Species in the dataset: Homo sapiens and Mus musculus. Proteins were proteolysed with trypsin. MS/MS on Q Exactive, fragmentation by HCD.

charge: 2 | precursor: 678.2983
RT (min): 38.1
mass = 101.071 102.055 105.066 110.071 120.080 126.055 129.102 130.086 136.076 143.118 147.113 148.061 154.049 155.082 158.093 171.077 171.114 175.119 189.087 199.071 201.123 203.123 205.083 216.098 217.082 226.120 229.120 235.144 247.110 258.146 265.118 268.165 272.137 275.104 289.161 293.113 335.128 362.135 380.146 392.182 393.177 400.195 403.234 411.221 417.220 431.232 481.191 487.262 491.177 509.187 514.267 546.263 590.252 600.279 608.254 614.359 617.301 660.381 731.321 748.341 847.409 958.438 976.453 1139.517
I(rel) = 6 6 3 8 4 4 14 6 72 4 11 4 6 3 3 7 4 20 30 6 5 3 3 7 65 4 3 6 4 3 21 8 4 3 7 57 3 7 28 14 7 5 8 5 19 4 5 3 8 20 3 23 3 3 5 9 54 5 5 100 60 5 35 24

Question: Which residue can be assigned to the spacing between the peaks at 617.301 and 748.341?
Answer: Observed 131.040, residue mass 131.040, matched to methionine (M).

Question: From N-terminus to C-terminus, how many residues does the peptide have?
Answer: 11 residues in total.

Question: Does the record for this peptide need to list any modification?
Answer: Reportable modification: yes; deamidation on Q2.

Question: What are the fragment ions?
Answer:
mz,ion
748.34,y6
136.08,immonium Y
217.08,b2
847.41,y7
293.11,int Q(+0.98)Y
617.30,y5
976.45,y8
189.09,a2
380.15,b3
1139.52,y9
546.26,y4
265.12,int Q(+0.98)Y-CO
175.12,y1
509.19,b4
417.22,y3
392.18,int YEV
491.18,b4-H2O
289.16,y2
362.14,b3-H2O
101.07,immonium Q
199.07,b2-H2O
102.06,immonium E
481.19,a4
731.32,y6-NH3
608.25,b5
201.12,int EV-CO
958.44,y8-H2O
400.20,y3-NH3
272.14,y2-NH3
600.28,y5-NH3
158.09,y1-NH3
590.25,b5-H2O
229.12,int EV

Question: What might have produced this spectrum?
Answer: SQ(+0.98)YEVMAEQNR (confidence 99%)